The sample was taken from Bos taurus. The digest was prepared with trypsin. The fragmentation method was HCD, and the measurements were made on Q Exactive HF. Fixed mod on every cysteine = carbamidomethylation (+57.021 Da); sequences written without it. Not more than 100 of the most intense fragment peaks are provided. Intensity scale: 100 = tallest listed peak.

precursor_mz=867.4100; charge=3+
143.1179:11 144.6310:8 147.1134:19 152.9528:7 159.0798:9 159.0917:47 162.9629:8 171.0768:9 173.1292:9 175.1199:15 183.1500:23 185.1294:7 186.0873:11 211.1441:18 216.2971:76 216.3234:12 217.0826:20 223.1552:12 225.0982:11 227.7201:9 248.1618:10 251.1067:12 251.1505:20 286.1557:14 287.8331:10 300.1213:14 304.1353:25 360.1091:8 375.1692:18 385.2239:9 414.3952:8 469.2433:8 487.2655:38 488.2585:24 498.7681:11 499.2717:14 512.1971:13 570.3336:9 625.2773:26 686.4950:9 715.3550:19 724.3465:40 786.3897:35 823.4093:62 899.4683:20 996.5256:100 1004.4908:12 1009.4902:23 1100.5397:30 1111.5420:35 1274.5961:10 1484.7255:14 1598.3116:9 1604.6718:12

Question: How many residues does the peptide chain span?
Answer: 22 residues in total.

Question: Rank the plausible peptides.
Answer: DMQHLVVWTSEYDPLANNPGWK
Confidence: very high, 99%

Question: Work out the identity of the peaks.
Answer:
147.1134,y1
159.0917,imm(W)
183.1500,internal PL-CO
185.1294,internal LA
186.0873,internal AN
211.1441,internal PL
217.0826,internal SE
223.1552,internal HL-CO
251.1505,internal HL
286.1557,internal VW
304.1353,b5-H2O(2+)
375.1692,internal WTS
385.2239,internal VVW
487.2655,y4
498.7681,y9(2+)
499.2717,y9(2+)+i
512.1971,b4
625.2773,b5
715.3550,y6
724.3465,b6
786.3897,y7
823.4093,b7
899.4683,y8
996.5256,y9
1009.4902,b8
1111.5420,y10
1274.5961,y11